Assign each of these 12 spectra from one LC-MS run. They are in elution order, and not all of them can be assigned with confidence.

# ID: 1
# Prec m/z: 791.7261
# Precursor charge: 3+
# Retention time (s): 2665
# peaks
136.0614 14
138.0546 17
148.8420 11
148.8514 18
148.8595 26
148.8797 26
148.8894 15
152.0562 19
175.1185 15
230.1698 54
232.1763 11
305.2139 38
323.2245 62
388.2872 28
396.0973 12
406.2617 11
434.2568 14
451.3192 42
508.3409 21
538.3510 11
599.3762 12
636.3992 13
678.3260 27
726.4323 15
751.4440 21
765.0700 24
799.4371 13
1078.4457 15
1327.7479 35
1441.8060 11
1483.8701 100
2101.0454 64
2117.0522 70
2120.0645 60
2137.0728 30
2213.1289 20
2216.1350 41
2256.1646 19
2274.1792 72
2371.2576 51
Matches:
- (+304.21)-EEDSS(+79.97)EDEK(+304.21)QGK(+304.21) [about even, 55%]
- (+304.21)-EEDS(+79.97)SEDEK(+304.21)QGK(+304.21) [about even, 40%]
Taxon: Mus musculus; Observed mass: 2372.156 Da
Labelled peaks (best match):
tag ion 305.21
a1 406.26
b1 434.26
y1 451.32
y2 508.34
y5²⁺ 599.38
y3 636.40
b3 678.33
y9-H3PO4²⁺ 799.44
b7-H3PO4 1078.45
y7 1441.81

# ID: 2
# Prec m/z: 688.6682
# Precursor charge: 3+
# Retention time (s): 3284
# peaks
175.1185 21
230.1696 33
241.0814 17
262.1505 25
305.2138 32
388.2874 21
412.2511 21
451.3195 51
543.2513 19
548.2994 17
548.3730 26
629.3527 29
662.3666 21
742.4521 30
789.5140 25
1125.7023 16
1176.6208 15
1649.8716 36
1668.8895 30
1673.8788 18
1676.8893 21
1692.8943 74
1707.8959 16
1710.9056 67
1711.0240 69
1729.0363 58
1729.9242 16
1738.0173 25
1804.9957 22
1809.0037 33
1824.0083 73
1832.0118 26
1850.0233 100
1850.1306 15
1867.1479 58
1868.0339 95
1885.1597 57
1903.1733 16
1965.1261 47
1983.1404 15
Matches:
- (+304.21)-SS(+79.97)SVT(+79.97)SIDK(+304.21)ESR [less likely, 20%]
- (+304.21)-SS(+79.97)SVTS(+79.97)IDK(+304.21)ESR [less likely, 20%]
- (+304.21)-S(+79.97)SSVT(+79.97)SIDK(+304.21)ESR [less likely, 10%]
- (+304.21)-SSS(+79.97)VTS(+79.97)IDK(+304.21)ESR [less likely, 10%]
Observed mass: 2062.983 Da
Labelled peaks (best match):
y1 175.12
y2 262.15
tag ion 305.21
y4²⁺ 412.25
b3-H3PO4 548.30

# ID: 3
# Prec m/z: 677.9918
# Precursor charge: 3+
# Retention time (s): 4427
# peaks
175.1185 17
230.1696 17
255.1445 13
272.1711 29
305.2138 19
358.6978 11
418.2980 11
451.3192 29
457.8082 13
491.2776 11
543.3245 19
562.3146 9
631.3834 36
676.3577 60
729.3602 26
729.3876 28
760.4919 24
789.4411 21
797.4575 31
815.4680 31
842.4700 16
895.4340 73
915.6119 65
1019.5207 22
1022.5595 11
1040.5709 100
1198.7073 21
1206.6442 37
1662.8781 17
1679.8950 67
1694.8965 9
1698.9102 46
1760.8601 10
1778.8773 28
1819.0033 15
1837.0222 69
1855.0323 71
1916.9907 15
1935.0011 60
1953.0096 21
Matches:
- (+304.21)-ADANLLTDTGTESS(+79.97)PR [less likely, 30%]
- (+304.21)-ADANLLT(+79.97)DTGTESSPR [less likely, 15%]
- (+304.21)-ADANLLTDT(+79.97)GTESSPR [less likely, 15%]
- (+304.21)-ADANLLTDTGTES(+79.97)SPR [less likely, 15%]
Observed mass: 2030.954 Da
Labelled peaks (best match):
y1 175.12
y2-NH3 255.14
y2 272.17
tag ion 305.21
b2 491.28
b3 562.31
b4 676.36
b5 789.44

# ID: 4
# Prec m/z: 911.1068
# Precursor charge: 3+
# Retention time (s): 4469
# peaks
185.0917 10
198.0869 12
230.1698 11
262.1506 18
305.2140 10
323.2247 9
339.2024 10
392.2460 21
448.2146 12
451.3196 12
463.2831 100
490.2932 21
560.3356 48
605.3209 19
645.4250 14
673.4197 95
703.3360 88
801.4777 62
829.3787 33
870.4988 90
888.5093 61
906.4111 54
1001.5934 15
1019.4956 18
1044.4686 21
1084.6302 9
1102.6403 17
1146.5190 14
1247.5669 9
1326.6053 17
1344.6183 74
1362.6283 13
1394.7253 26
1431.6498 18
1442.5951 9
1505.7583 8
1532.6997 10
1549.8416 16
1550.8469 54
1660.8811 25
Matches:
- (+304.21)-SAPLQSLTTSPTTSQGS(+79.97)PGTGESR [almost certain, 98%]
Formula: C103[13C]7H185N30[15N]2O46P; Mass error: -1.8 ppm; Taxon: Mus musculus; Observed mass: 2730.299 Da
Labelled peaks:
int SP 185.09
y2 262.15
tag ion 305.21
int PLQ 339.20
b1 392.25
y4 448.21
b2 463.28
b3 560.34
a4 645.43
b4 673.42
y7 703.34
b5 801.48
y9-H3PO4 829.38
b6-H2O 870.50
b6 888.51
b7 1001.59
y11-H3PO4 1044.47
b8-H2O 1084.63
b8 1102.64

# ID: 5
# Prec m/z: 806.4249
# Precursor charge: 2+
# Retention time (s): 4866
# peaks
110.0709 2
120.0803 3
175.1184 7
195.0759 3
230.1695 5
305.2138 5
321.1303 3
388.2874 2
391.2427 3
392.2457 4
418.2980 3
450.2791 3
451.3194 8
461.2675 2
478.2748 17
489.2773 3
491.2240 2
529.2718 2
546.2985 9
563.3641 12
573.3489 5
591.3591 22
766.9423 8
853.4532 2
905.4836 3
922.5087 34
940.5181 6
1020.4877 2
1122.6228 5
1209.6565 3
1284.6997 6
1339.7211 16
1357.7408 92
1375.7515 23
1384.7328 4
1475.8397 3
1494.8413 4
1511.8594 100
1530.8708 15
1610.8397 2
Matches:
- (+304.21)-SSIPS(+79.97)PIGGSLGR [highly likely, 85%]
- (+304.21)-SS(+79.97)IPSPIGGSLGR [less likely, 5%]
Formula: C60[13C]7H116N17[15N]2O24P; Mass error: -0.1 ppm; Taxon: Mus musculus; Observed mass: 1610.835 Da
Labelled peaks (best match):
y1 175.12
tag ion 305.21
b1 392.25
b2-H2O 461.27
y5 489.28
y6-NH3 529.27
y6 546.30
y10-H3PO4 922.51
y10 1020.49
y12-H3PO4 1122.62

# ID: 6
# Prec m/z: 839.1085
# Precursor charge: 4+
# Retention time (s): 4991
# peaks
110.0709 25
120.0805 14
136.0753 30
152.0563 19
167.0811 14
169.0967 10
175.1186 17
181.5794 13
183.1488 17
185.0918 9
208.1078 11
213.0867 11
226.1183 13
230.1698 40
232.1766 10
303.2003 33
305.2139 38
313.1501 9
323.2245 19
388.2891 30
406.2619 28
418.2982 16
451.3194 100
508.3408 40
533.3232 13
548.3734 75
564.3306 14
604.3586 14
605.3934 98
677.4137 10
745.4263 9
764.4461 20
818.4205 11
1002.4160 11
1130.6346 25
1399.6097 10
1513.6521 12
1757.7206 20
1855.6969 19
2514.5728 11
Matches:
- (+304.21)-LDS(+79.97)SEMDHS(+79.97)ENEDYTM(+15.99)SSPLPGK(+304.21) [less likely, 15%]
- (+304.21)-LDSS(+79.97)EMDHS(+79.97)ENEDYTM(+15.99)SSPLPGK(+304.21) [less likely, 15%]
- (+304.21)-LDS(+79.97)SEMDHSENEDYTM(+15.99)SS(+79.97)PLPGK(+304.21) [less likely, 15%]
- (+304.21)-LDSS(+79.97)EMDHSENEDYTM(+15.99)SS(+79.97)PLPGK(+304.21) [less likely, 15%]
Observed mass: 3352.405 Da
Labelled peaks (best match):
imm(H) 110.07
imm(Y) 136.08
int SP-H2O 167.08
int SP 185.09
y3²⁺ 303.20
tag ion 305.21
b1 418.30
y1 451.32
y2 508.34
b2 533.32
y3 605.39
b5-H3PO4 818.42
b13-H3PO4 1855.70

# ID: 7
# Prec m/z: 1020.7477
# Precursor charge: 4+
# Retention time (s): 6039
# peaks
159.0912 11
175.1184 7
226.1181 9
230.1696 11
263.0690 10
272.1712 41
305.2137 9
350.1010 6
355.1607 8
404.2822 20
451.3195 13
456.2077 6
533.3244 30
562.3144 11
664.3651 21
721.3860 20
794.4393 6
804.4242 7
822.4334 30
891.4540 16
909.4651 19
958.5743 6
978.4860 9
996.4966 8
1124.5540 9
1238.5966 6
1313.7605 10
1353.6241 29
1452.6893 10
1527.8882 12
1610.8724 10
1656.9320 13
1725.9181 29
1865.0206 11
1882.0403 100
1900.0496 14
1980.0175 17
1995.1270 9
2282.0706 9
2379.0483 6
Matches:
- (+304.21)-VEMGTSSQNDVDM(+15.99)SWIPQETLNQINK(+304.21)AS(+79.97)PR [almost certain, 98%]
Formula: C157[13C]14H278N43[15N]4O61PS2; Mass error: -0.2 ppm; Taxon: Mus musculus; Observed mass: 4078.962 Da
Labelled peaks:
imm(W) 159.09
y1 175.12
int PQ 226.12
int DM(+15.99) 263.07
y2 272.17
tag ion 305.21
int DM(+15.99)S 350.10
int PQE 355.16
b1 404.28
int PQET 456.21
b2 533.32
b3 664.37
b4 721.39
a5 794.44
b5-H2O 804.42
b5 822.43
b6-H2O 891.45
b6 909.47
y6-H3PO4 958.57
b7-H2O 978.49
b7 996.50
b8 1124.55
b9 1238.60
y9-H3PO4 1313.76
b10 1353.62
b11 1452.69
y11-H3PO4 1527.89
y12-H3PO4 1656.93
y14-H3PO4 1882.04
y14 1980.02
y15-H3PO4 1995.13

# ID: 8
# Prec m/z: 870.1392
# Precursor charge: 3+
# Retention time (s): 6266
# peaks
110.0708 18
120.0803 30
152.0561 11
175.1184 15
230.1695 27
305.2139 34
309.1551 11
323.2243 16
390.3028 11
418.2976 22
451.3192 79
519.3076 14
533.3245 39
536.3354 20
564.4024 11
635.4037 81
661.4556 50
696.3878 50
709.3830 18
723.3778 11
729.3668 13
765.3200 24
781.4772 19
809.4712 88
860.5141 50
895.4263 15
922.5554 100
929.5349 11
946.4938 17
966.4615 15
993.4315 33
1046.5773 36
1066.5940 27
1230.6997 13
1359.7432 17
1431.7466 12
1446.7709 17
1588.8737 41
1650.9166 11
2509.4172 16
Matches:
- (+304.21)-IDYLLPGPGLTHS(+79.97)PQPSK(+304.21) [almost certain, 98%]
Formula: C104[13C]14H189N24[15N]4O35P; Mass error: -0.0 ppm; Taxon: Mus musculus; Observed mass: 2607.396 Da
Labelled peaks:
imm(H) 110.07
tag ion 305.21
int PGPG 309.16
a1 390.30
b1 418.30
y1 451.32
b2 533.32
y3 635.40
b3 696.39
a4 781.48
b4 809.47
y5 860.51
b5 922.56
y6-H3PO4 929.53
y7-H3PO4 1066.59
b9 1230.70
y13-H3PO4 1588.87
b13-H3PO4 1650.92

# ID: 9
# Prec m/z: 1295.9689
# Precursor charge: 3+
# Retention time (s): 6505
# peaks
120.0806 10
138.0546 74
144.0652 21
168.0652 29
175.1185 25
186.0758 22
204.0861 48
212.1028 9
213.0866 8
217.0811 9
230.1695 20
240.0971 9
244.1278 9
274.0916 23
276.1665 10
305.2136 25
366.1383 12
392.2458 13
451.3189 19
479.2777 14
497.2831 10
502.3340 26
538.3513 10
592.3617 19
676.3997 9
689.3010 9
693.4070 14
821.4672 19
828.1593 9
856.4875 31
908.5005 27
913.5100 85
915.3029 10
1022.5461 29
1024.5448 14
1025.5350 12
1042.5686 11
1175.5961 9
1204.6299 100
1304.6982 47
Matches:
- (+304.21)-SSLTQSNTS(+79.97)LGSDSTLSSTSGSLVYQGPGAELLTR [less likely, 20%]
- (+304.21)-SSLTQSNT(+79.97)SLGSDSTLSSTSGSLVYQGPGAELLTR [less likely, 10%]
- (+304.21)-SSLTQSNTSLGS(+79.97)DSTLSSTSGSLVYQGPGAELLTR [less likely, 10%]
- (+304.21)-SSLTQSNTSLGSDS(+79.97)TLSSTSGSLVYQGPGAELLTR [less likely, 10%]
Observed mass: 3884.885 Da
Labelled peaks (best match):
y1 175.12
int GPG 212.10
y2 276.17
tag ion 305.21
b1 392.25
b2 479.28
y4 502.33
b3 592.36
b4 693.41
b5 821.47
y8 856.49
b6 908.50
y9 913.51
b7 1022.55
y10-NH3 1024.54
y11 1204.63

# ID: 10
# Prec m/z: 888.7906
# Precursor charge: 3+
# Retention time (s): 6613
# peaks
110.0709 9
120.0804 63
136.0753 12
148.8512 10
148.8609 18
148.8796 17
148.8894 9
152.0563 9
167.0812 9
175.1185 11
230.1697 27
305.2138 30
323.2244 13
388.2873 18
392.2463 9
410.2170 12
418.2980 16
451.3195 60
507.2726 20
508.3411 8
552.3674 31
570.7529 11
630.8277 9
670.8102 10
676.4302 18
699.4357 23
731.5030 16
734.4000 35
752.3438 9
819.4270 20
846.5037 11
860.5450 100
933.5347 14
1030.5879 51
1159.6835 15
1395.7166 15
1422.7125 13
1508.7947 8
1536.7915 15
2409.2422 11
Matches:
- (+304.21)-SDSRS(+79.97)PGSISYLPSFFTK(+304.21) [highly likely, 85%]
- (+304.21)-SDS(+79.97)RSPGSISYLPSFFTK(+304.21) [less likely, 15%]
Formula: C105[13C]14H185N24[15N]4O38P; Mass error: +0.2 ppm; Taxon: Mus musculus; Observed mass: 2663.350 Da
Labelled peaks (best match):
imm(F) 120.08
imm(Y) 136.08
tag ion 305.21
b1 392.25
b5-H3PO4²⁺ 410.22
y1 451.32
b2 507.27
y2 552.37
b8-H2O²⁺ 570.75
b10-H3PO4²⁺ 630.83
b10-H2O²⁺ 670.81
y3 699.44
b11-H2O²⁺ 752.34
b5-H3PO4 819.43
y4 846.50
y5 933.53
y6 1030.59
b12-H3PO4 1536.79

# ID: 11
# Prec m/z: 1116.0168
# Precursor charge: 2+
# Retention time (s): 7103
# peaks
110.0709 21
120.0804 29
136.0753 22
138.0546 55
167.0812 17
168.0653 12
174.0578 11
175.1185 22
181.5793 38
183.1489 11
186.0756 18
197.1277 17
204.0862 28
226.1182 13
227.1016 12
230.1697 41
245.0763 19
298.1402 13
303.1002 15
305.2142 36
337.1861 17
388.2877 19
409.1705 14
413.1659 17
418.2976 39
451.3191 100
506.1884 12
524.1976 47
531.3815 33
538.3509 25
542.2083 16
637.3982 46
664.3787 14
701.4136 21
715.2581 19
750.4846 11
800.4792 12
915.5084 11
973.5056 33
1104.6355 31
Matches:
- (+42.01)-MEIS(+79.97)DDVTNPEQLWK(+304.21) [more likely than not, 65%]
- (+42.01)-MEISDDVT(+79.97)NPEQLWK(+304.21) [less likely, 30%]
Taxon: Mus musculus; Observed mass: 2230.019 Da
Labelled peaks (best match):
b1 174.06
b2 303.10
tag ion 305.21
y1 451.32
y2 637.40
b6-H3PO4 715.26
y3 750.48
y6 1104.64

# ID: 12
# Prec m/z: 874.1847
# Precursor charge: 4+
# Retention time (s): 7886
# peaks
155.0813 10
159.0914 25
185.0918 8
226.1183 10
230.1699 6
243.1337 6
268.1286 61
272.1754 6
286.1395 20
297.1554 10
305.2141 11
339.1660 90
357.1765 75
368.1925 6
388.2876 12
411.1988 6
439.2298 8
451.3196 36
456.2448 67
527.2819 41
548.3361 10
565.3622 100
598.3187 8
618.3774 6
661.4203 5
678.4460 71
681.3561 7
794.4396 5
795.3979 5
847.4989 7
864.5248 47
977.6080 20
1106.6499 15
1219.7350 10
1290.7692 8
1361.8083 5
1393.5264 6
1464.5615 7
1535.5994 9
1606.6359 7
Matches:
- (+42.01)-AATAVAAGTGS(+79.97)PAGTESAEGGPGAAAALELWLNK(+304.21) [about even, 60%]
- (+42.01)-AATAVAAGT(+79.97)GSPAGTESAEGGPGAAAALELWLNK(+304.21) [less likely, 20%]
- (+42.01)-AATAVAAGTGSPAGTES(+79.97)AEGGPGAAAALELWLNK(+304.21) [less likely, 5%]
Taxon: Mus musculus; Observed mass: 3492.710 Da
Labelled peaks (best match):
int GP 155.08
imm(W) 159.09
b2 185.09
int PAG 226.12
int LE 243.13
b3-H2O 268.13
b3 286.14
int PGAA 297.16
tag ion 305.21
b4-H2O 339.17
b4 357.18
int PGAAA 368.19
int PGAAAA 439.23
y1 451.32
b5 456.24
b6 527.28
y2-NH3 548.34
y2 565.36
b7 598.32
y3-NH3 661.42
y3 678.45
b10-H2O 795.40
y4-NH3 847.50
y4 864.52
y5 977.61
y6 1106.65
y7 1219.74
y8 1290.77
y9 1361.81

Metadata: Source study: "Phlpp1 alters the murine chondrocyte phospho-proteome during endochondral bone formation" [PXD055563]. The biological material was derived from Mus musculus. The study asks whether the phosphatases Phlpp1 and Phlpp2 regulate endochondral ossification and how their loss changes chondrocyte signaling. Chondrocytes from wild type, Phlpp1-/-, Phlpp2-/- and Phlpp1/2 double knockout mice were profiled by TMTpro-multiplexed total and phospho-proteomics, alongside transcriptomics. Recorded for this sample: material: chondrocytes; extract: phosphopeptide enriched (Fe-NTA); fraction: 11. Proteins were proteolysed with trypsin. Mass spectrometer used: Orbitrap Fusion Lumos.